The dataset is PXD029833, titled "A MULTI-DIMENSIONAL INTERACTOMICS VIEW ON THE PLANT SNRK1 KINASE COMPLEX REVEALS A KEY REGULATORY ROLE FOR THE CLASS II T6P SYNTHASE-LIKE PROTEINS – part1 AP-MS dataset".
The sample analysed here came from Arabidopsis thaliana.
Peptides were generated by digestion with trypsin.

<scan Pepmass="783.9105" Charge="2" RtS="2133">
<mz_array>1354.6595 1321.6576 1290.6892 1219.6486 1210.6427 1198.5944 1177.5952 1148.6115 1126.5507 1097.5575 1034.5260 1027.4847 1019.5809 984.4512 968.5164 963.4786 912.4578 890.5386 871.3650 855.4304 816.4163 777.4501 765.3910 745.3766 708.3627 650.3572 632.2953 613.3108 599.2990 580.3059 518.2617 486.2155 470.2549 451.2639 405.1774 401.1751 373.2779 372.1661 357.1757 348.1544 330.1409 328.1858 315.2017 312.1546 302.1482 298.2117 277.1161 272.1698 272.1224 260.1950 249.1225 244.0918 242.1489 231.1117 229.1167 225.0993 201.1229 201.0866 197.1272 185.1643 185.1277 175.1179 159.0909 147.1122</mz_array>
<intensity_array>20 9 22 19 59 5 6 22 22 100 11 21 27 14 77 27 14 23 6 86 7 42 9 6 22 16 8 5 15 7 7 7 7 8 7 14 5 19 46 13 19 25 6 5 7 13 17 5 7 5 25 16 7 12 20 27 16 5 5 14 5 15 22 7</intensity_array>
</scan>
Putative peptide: EFAAEEISSMVLIK, probability 85%
Formula: C70H115N15O23S
Theoretical neutral mass: 1565.8011 Da
Mass error: +3.4 ppm
Backbone bonds with an ion: 9 of 13
Neutral mass: 1565.806 Da
Residues the ladder does not order: E1-F2, S8-V11
Assigned peaks:
| m/z | ion |
|---|---|
| 147.1122 | y1+ |
| 249.1225 | a2+ |
| 260.1950 | y2+ |
| 272.1224 | int. AAE |
| 277.1161 | b2+ |
| 330.1409 | b3-H2O+ |
| 348.1544 | b3+ |
| 373.2779 | y3+ |
| 401.1751 | b4-H2O+ |
| 405.1774 | int. SSMV |
| 777.4501 | y7+ |
| 890.5386 | y8+ |
| 1019.5809 | y9+ |
| 1148.6115 | y10+ |
| 1219.6486 | y11+ |
| 1290.6892 | y12+ |
Likely interfering peptide: IDQLEIFQEYLR (2+), giving y1+ 175.1179, b2+ 229.1167, b3+ 357.1757, y3+ 451.2639, b4+ 470.2549, y4+ 580.3059, b5+ 599.2990, y5+ 708.3627, y6+ 855.4304, y7+ 968.5164, y8+ 1097.5575, y9+ 1210.6427